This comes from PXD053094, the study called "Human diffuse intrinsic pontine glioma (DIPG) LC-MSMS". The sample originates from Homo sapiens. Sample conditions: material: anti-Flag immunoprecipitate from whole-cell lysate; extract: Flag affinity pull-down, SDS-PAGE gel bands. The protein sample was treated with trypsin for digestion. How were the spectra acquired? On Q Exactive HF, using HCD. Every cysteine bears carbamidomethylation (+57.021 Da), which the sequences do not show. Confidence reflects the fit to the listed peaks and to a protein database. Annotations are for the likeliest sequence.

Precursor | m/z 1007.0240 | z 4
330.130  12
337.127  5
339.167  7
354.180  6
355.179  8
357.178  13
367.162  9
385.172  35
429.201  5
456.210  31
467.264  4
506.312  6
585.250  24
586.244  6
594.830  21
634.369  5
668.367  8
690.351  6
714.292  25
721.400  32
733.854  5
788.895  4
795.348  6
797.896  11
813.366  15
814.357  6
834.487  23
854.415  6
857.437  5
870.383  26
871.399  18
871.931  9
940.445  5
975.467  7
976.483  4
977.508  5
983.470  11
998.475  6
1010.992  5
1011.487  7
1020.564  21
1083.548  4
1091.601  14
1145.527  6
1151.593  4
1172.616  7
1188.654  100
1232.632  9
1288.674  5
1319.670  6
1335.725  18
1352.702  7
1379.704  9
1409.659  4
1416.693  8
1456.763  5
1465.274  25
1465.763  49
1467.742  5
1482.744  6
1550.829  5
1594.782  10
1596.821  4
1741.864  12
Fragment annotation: 506.312 (y4), 634.369 (y5 +Q), 721.400 (y6 +S), 834.487 (y7 +I), 1020.564 (y8 +W), 1091.601 (y9 +A), 1188.654 (y10 +P), 594.830 (y10²⁺), 1335.725 (y11 +F), 668.367 (y11²⁺), 1550.829 (y13 +SQ), 1288.674 (y22²⁺), 1352.702 (y23²⁺ +Q), 1465.274 (y25²⁺ +PQ), 385.172 (b4), 456.210 (b5 +A), 585.250 (b6 +E), 714.292 (b7 +E), 813.366 (b8 +V), 870.383 (b9 +G), 983.470 (b10 +L), 1467.742 (b27²⁺), 1456.763 (y25-NH3²⁺), 367.162 (b4-H2O), 795.348 (b8-H2O), 357.178 (a4), 330.130 (internal-AEE), 354.180 (internal-PQQ), 355.179 (internal-PAW), 429.201 (internal-VAEE), 467.264 (internal-LPQQ), 1465.763 (y25²⁺ isotope)
Likeliest peptide: (-17.03)-QSSVAEEVGLLPQQIQAVRDDVESQFPAWISQFLAR (99%)
Precursor mass error: +8.4 ppm
Matched intensity: 73%
Backbone bonds with an ion: 19 of 35
Measured neutral mass: 4024.067 Da